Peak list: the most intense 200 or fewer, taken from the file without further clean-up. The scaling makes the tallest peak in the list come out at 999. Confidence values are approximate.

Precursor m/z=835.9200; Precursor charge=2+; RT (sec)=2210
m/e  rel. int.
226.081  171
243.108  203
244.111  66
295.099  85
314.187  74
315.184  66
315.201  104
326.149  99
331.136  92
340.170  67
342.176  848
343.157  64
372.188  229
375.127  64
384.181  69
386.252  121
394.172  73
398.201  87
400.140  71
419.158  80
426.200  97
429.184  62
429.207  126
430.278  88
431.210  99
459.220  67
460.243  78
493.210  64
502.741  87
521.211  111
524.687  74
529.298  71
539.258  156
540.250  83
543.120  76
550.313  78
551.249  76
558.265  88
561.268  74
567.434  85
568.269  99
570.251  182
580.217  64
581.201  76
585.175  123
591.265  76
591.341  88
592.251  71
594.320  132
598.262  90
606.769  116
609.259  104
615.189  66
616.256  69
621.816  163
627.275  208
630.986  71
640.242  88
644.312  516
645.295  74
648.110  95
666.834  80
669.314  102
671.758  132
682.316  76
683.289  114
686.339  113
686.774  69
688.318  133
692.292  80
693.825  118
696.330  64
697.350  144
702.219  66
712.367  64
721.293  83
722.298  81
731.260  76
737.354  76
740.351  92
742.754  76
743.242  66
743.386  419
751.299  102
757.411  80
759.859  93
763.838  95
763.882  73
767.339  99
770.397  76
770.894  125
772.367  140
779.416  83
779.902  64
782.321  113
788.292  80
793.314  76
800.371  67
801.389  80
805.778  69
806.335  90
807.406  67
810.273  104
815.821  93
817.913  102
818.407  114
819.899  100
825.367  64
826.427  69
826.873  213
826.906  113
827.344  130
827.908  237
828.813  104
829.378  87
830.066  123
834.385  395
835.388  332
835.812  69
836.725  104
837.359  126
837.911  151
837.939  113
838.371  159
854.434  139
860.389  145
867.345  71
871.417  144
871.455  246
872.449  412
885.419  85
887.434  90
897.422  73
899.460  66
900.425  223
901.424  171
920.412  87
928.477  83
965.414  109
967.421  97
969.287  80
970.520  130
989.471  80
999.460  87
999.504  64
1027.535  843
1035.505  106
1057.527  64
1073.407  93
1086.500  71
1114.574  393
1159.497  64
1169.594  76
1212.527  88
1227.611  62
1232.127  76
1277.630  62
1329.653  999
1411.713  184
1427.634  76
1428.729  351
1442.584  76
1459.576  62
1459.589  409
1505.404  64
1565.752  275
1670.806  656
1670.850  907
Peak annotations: 315.201 y3 +APK, 529.298 y5 +VD, 644.312 y6 +D, 743.386 y7 +V, 871.455 y8 +Q, 970.520 y9 +V, 1027.535 y10 +G, 1114.574 y11 +S, 621.816 y12^2 +Q, 1329.653 y13 +S, 1428.729 y14 +V, 243.108 b2 +NQ, 342.176 b3 +V, 429.207 b4 +S, 854.434 y8-NH3, 1411.713 y14-NH3, 770.397 y15-NH3^2, 226.081 b2-NH3, 539.258 b5-H2O, 627.275 b6-NH3, 314.187 a3, 826.906 prec-H2O^2, 372.188 int. QSGV, 244.111 b2 13C, 770.894 y15-NH3^2 13C
Potential peptides: {"NQVSQSGVQVDVDAPK": "99%"}
Calculated monoisotopic mass: 1669.8271 Da | Explained intensity: 30% | Bonds covered: 11 of 15 | Order taken from the database: N1-Q2, V12-D13, A14-K16

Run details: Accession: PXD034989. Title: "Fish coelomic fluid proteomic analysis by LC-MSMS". The protease used was trypsin. The instrument used was timsTOF Pro.